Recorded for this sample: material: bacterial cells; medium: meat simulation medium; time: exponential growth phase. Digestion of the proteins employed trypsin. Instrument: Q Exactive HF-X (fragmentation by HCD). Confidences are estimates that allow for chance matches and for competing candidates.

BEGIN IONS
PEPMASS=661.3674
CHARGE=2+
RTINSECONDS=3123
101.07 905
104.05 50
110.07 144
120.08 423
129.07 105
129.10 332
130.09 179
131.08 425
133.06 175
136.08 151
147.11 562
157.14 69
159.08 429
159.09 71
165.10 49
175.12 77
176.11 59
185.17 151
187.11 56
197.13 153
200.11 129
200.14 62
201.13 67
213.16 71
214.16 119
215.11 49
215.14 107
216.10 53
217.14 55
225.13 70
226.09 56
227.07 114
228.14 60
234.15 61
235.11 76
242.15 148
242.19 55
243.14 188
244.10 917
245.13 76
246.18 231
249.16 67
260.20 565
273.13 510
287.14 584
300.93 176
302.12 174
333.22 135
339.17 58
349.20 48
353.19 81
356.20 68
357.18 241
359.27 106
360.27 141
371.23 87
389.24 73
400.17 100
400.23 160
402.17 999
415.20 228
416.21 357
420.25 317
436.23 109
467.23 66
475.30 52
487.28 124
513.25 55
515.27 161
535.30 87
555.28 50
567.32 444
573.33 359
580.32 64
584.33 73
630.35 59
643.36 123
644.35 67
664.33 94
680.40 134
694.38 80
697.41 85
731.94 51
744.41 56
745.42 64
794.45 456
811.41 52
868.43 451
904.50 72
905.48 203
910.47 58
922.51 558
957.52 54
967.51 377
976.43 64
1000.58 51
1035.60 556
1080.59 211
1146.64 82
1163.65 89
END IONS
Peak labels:
  101.07 Imm-Q
  120.08 Imm-F
  129.10 y1-18
  130.09 y1-17
  131.08 a2
  147.11 y1
  159.08 b2
  246.18 y2
  287.14 b3
  333.22 y3
  356.20 LQN internal
  400.23 b4
  420.25 y4
  567.32 y5
  573.33 y10-18^2
  680.40 y6
  794.45 y7
  904.50 y8-18
  905.48 y8-17
  922.51 y8
  1035.60 y9
  1163.65 y10
Plausible peptides:
- SAQLQNIFSSVK, 99%
Modifications: none
Bond coverage: 10 of 11
Neutral mass: 1320.720 Da
Residues the ladder does not order: S1-A2